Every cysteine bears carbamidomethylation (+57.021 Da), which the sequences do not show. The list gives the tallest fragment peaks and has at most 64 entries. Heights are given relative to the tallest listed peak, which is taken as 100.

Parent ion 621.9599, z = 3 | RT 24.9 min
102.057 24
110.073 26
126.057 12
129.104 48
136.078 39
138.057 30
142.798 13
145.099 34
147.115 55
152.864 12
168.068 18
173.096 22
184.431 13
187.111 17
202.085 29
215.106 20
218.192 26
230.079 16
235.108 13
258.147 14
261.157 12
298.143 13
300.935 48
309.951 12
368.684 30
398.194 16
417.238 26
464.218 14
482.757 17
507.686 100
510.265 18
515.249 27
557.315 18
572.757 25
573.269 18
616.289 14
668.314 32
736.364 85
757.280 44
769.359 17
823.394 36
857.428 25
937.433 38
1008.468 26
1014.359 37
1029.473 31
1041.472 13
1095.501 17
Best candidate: HKN[Deamidated]SAETSANSPEAYEK
Chance of being right: 80%
Neutral mass: 1862.858 Da
Annotation:
147.115,y1
510.265,y4
736.364,y6
368.684,y6++
823.394,y7
937.433,y8
1008.468,y9
1095.501,y10
668.314,b6
769.359,b7
464.218,b9++
1041.472,b10
129.104,y1-H2O
258.147,y2-H2O
616.289,precursor-NH3+++
298.143,int. PEA
102.057,imm. E
110.073,imm. H
136.078,imm. Y

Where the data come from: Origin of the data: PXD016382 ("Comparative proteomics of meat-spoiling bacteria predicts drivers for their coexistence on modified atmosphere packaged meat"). Sample conditions: material: bacterial cells; medium: meat simulation medium; time: exponential growth phase. The digestion used trypsin. MS/MS on Q Exactive HF-X, fragmentation by HCD.